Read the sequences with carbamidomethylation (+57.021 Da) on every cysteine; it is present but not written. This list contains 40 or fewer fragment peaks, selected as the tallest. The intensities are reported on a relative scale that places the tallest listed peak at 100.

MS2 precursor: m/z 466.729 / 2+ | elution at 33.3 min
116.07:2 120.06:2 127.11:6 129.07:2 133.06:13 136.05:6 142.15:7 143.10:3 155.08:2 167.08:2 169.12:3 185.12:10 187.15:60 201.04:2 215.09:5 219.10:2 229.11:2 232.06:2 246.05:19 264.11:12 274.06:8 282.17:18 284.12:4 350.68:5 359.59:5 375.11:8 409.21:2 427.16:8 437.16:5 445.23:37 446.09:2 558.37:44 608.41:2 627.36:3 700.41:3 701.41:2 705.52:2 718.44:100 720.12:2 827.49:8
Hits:
1) DVCLYPR[+10.0083] 0.99
Mods: a heavy SILAC label on R7
Formula: C34[13C]6H63N7[15N]4O12S
Bonds covered: 5 of 6
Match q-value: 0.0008
From protein: Asparagine--tRNA ligase, cytoplasmic (NARS1, O43776)
Residues: 535-541
Precursor neutral mass: 931.443 Da
Peak labels: y1 at 185.12, y2 at 282.17, y3 at 445.23, y4 at 558.37, y5 at 718.44, y5++ at 359.59, b2 at 215.09, b3 at 375.11, y1-H2O at 167.08, y2-H2O at 264.11, y3-H2O at 427.16, y5-H2O at 700.41, a2 at 187.15, imm(Y) at 136.05, y3 isotope at 446.09

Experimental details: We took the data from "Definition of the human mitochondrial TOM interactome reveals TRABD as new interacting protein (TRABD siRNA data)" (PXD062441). The sample originates from Homo sapiens. Experimental condition: strain: HEK293 Flp-In T-REx; material: whole cell lysate; medium: SILAC DMEM high glucose with 10% dialyzed FBS; time: 72 h after siRNA transfection; silac mix: TRABD siRNA versus non-targeting siRNA. Proteolysis: trypsin. Instrument used: Orbitrap Ascend. Fragmentation used: HCD. The fragment scans are low resolution (about ±0.5 m/z).